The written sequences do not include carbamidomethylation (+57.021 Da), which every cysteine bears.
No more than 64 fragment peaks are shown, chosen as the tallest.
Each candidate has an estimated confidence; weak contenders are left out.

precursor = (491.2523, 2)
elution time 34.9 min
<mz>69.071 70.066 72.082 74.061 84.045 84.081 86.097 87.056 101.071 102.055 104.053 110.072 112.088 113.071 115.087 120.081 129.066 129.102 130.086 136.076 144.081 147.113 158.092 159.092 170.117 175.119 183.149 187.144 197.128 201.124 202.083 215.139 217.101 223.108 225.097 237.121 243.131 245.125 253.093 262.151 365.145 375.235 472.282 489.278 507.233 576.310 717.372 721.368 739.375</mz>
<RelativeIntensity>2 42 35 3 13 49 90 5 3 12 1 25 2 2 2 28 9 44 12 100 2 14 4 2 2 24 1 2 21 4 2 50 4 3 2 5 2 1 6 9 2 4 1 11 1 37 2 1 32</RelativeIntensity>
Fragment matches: y1 +R (175.119) | y2 +S (262.151) | y3 +I (375.235) | y4 +N (489.278) | y5 +S (576.310) | y6 +Y (739.375) | b2 +EI (243.131) | y1-NH3 (158.092) | y2-NH3 (245.125) | y6-H2O (721.368) | a1 (102.055) | a2 (215.139) | IS internal (201.124) | SN internal (202.083) | YSN internal (365.145) | imm(E-H2O) (84.045) | imm(L/I) (86.097) | imm(N) (87.056) | imm(R-NH3) (112.088) | imm(Y) (136.076)
Peptide candidates:
#1 EIYSNISR | 0.99
Elemental formula: C42H68N12O15
Error: -2.7 ppm
Matched intensity: 55%
Neutral mass: 980.490 Da
Residues whose order the peaks leave open: E1-I2

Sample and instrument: Derived from Arabidopsis thaliana. Sample conditions: strain: Col-0; material: roots; treatment: naphthyl acetic acid; dose: 5 µM; time: 3 days after treatment (17 days growth); medium: 0.3x Murashige and Skoog, 1% sucrose, liquid; extract: anti-GFP co-immunoprecipitation of crosslinked microsomes. Digestion: trypsin. Analysis was carried out on Q Exactive.